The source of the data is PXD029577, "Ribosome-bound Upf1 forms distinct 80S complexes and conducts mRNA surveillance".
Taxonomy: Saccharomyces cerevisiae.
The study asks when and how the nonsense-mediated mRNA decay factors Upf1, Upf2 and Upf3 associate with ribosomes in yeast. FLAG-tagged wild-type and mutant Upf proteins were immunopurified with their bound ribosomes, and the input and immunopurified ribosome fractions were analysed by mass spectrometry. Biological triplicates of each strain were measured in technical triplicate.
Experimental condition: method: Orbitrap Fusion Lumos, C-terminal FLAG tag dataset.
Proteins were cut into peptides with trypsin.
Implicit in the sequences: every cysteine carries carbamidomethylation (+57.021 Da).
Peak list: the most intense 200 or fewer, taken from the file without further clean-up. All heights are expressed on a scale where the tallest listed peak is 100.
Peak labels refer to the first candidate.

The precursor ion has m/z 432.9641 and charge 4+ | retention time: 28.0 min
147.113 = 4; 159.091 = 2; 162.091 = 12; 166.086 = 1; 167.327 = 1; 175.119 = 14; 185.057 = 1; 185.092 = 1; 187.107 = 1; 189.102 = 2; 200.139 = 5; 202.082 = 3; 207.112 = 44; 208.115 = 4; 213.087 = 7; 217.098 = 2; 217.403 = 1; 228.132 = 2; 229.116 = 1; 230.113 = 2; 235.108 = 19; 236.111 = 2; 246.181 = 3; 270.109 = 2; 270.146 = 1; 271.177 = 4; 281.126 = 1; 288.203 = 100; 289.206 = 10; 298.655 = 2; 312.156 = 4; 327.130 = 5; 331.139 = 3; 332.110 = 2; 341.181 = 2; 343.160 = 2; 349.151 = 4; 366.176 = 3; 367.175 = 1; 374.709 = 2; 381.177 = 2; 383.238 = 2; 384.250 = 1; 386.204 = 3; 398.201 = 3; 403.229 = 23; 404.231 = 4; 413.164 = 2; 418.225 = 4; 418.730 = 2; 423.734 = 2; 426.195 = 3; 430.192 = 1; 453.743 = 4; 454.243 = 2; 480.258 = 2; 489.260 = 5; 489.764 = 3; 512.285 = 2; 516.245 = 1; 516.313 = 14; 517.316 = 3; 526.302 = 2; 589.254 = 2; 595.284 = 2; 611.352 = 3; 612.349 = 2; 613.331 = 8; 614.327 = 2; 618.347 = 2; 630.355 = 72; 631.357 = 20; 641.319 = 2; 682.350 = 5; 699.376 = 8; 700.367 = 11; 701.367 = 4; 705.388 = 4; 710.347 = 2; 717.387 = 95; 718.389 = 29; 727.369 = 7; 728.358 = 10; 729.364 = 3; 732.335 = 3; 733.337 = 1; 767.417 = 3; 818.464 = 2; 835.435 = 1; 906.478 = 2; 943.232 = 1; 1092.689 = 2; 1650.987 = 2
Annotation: 147.113: y1, 246.181: y2, 327.130: b4, 374.709: y6²⁺, 383.238: y3, 398.201: a5, 418.225: y7²⁺, 418.730: y7²⁺+i, 426.195: b5, 453.743: y8²⁺, 454.243: y8²⁺+i, 480.258: y9-H2O²⁺, 489.260: y9²⁺, 489.764: y9²⁺+i, 512.285: y4, 589.254: b6, 611.352: y5, 835.435: y7, 906.478: y8
Peptide matches: {"GGPDVYYAASHVEHVK": "probable, 90%"}
Mods: none
Chemical formula: C78H113N21O24
Calculated mass: 1727.8267 Da
Error: +0.3 ppm
Bonds covered: 12 of 15
Protein's organism: Saccharomyces cerevisiae
Order taken from the database: G1-D4